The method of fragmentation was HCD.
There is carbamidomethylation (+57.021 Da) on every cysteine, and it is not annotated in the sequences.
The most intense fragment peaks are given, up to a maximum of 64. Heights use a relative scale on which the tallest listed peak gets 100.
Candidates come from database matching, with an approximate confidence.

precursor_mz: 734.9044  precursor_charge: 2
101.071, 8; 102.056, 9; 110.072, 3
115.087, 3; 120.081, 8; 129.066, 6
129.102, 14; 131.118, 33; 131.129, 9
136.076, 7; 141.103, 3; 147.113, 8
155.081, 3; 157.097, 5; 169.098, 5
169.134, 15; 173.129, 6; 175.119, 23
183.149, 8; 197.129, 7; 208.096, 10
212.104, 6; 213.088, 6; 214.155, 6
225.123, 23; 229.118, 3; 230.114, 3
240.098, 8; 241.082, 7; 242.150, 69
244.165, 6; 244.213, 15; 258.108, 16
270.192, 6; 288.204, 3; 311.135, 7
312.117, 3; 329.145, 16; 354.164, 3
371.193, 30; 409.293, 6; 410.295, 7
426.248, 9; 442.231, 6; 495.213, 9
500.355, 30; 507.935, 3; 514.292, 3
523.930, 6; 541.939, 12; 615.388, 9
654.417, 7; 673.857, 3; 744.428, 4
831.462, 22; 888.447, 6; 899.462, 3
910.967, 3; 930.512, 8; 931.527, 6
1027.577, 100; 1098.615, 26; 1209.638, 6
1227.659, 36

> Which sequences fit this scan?
IQEAPVSEDLVIR (prob. 0.99)

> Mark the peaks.
175.119  y1
288.204  y2
500.355  y4
615.388  y5
744.428  y6
831.462  y7
1027.577  y9
514.292  y9^2+
1098.615  y10
1227.659  y11
242.150  b2
371.193  b3
442.231  b4
270.192  y2-H2O
1209.638  y11-H2O
225.123  b2-NH3
354.164  b3-NH3
214.155  a2
141.103  internal AP-CO
169.098  internal AP
169.134  internal PV-CO
197.129  internal PV
229.118  internal DL
230.114  internal QE-CO
240.098  internal QE-H2O
258.108  internal QE
311.135  internal QEA-H2O
329.145  internal QEA
101.071  Imm-Q
102.056  Imm-E

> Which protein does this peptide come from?
Torsin-1A-interacting protein 1 (TOR1AIP1, Q5JTV8), residues 180 to 192.